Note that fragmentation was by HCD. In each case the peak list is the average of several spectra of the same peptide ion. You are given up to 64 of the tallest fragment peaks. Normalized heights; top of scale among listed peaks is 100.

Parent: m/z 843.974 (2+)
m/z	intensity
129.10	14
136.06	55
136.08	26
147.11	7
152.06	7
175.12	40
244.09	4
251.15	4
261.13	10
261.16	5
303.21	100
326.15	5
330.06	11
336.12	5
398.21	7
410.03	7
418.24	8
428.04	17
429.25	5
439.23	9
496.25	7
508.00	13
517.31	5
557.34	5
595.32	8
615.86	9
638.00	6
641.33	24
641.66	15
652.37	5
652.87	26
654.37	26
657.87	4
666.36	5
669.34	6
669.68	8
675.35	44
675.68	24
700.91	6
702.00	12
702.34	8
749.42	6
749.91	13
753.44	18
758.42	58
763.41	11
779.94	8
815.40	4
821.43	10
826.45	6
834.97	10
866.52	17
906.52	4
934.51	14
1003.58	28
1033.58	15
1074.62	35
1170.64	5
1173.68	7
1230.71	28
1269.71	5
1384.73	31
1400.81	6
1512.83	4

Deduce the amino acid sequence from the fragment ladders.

The precursor has m/z 843.974 and charge 2+, which gives a neutral mass of 1685.933 Da.

y series | from C-terminus | start H2O + H+ (19.018):
y1 175.12: +156.10 = R
y2 303.21: +128.09 = K
y3 418.24: +115.03 = D
y4 517.31: +99.07 = V
y5 654.37: +137.06 = H
y6 753.44: +99.07 = V
y7 866.52: +113.08 = L/I
y8 1003.58: +137.06 = H
y9 1074.62: +71.04 = A
y10 1173.68: +99.06 = V
y11 1230.71: +57.03 = G
y13 1400.81: +170.10 = a gap that fits A + V, or G + L/I (order open)
MH+ exceeds the last y ion by 286.13, corresponding to an unread stretch

The b series goes from the N-terminus, and its starting value is a proton (1.007):
b ion 821.43: +820.42 = an unread stretch
b ion 934.51: +113.08 = L/I
b ion 1033.58: +99.07 = V
b ion 1170.64: +137.06 = H
b ion 1269.71: +99.07 = V
b ion 1384.73: +115.02 = D
b ion 1512.83: +128.10 = K
Gap between the last b ion and the whole peptide (MH+, less water): 156.10 = R

Together the steps give [286.13 Da][170.10 Da]GVAHLVHVDKR, with each open stretch written as its mass. I and L are not distinguished.

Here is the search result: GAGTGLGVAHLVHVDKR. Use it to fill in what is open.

GAGT weighs 286.128, for the gap of 286.13.
GL weighs 170.106, for the gap of 170.10.
Calculated mass 1685.933 Da; observed 1685.933 Da.

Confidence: 99%
Annotation: [(303.21, "y2"), (175.12, "y1"), (1074.62, "y9"), (1384.73, "b15"), (1230.71, "y11"), (1003.58, "y8"), (654.37, "y5"), (753.44, "y6"), (866.52, "y7"), (1033.58, "b12"), (934.51, "b11"), (821.43, "b10"), (834.97, "parent-H2O^2"), (615.86, "y11^2"), (439.23, "b6-H2O"), (595.32, "b8-H2O"), (779.94, "y15^2"), (418.24, "y3"), (496.25, "b7-H2O"), (1173.68, "y10"), (700.91, "y13^2"), (1400.81, "y13"), (326.15, "b5-H2O"), (1269.71, "b14"), (1170.64, "b13"), (517.31, "y4"), (666.36, "b9-H2O"), (1512.83, "b16"), (906.52, "a11"), (251.15, "int(HL)")]